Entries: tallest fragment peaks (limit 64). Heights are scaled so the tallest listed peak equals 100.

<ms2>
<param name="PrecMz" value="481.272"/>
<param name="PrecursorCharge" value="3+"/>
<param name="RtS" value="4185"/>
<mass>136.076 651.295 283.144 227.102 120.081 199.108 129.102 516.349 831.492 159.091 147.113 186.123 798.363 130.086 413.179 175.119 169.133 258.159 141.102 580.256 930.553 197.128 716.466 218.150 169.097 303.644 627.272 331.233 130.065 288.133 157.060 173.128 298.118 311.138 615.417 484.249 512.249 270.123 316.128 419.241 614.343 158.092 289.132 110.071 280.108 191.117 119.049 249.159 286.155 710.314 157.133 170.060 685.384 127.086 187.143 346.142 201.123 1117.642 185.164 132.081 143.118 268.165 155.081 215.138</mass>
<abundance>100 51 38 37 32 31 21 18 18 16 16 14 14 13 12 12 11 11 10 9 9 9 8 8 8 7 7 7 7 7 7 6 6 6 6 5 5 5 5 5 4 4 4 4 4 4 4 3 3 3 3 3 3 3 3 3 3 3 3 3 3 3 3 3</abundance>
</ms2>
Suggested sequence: VPEWVDTVK(+57.02)LAK (strong)
Elemental formula: C67H108N16O19
Calculated monoisotopic mass: 1440.7977 Da
Backbone bonds with an ion: 9 of 11
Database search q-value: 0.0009
Taxon: Homo sapiens
Observed mass: 1440.794 Da
Fragment assignments:
- y1-H2O, 129.102
- y1-NH3, 130.086
- y1, 147.113
- imm(W), 159.091
- a2, 169.133
- b2, 197.128
- y2-NH3, 201.123
- y2, 218.150
- y3, 331.233
- internal-PEW, 413.179
- b4, 512.249
- y4, 516.349
- y10-H2O^2, 614.343
- y5, 615.417
- internal-PEWVD, 627.272
- y6, 716.466
- y7, 831.492
- y8, 930.553

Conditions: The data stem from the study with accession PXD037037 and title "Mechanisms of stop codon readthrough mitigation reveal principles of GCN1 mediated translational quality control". The study covers Caenorhabditis elegans and Homo sapiens. Cleavage enzyme: trypsin. Run on Q Exactive HF, fragmented with HCD.